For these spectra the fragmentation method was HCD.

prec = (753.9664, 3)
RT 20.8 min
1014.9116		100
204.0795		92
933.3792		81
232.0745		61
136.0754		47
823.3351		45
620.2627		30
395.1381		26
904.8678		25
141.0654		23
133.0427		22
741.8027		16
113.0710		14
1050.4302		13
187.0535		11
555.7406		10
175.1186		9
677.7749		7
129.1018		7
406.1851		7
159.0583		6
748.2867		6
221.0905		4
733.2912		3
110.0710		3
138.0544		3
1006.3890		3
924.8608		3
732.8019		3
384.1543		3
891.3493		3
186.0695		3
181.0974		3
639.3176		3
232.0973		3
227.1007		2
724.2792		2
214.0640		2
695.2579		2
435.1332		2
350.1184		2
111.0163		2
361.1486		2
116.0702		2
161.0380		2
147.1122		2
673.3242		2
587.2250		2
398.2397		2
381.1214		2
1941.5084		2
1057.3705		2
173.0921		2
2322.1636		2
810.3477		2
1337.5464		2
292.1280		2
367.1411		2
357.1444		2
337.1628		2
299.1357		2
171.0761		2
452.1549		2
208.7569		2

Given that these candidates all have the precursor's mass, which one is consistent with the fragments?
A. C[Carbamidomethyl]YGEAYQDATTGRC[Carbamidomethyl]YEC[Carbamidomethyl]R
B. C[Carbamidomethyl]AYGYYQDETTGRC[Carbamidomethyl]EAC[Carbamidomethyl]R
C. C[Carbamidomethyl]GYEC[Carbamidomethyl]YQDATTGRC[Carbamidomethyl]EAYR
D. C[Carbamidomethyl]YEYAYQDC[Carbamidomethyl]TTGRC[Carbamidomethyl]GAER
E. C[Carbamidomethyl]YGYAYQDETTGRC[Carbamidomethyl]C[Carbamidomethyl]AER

B, C[Carbamidomethyl]AYGYYQDETTGRC[Carbamidomethyl]EAC[Carbamidomethyl]R.

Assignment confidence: secure, 99%
Marked peaks: a1+ at 133.0427; immonium Y at 136.0754; y1+ at 175.1186; a2+ at 204.0795; b2-H2O+ at 214.0640; internal YG at 221.0905; b2+ at 232.0745; internal YQ at 292.1280; a3+ at 367.1411; internal YGY at 384.1543; b3+ at 395.1381; y3+ at 406.1851; b4+ at 452.1549; y9++ at 555.7406; y10++ at 620.2627; y11++ at 677.7749; y5+ at 695.2579; y12-H2O++ at 732.8019; y12-NH3++ at 733.2912; y12++ at 741.8027; precursor-NH3+++ at 748.2867; y13++ at 823.3351; y7-NH3+ at 891.3493; y14++ at 904.8678; y15-NH3++ at 924.8608; y15++ at 933.3792; y16-NH3++ at 1006.3890; y16++ at 1014.9116; y17++ at 1050.4302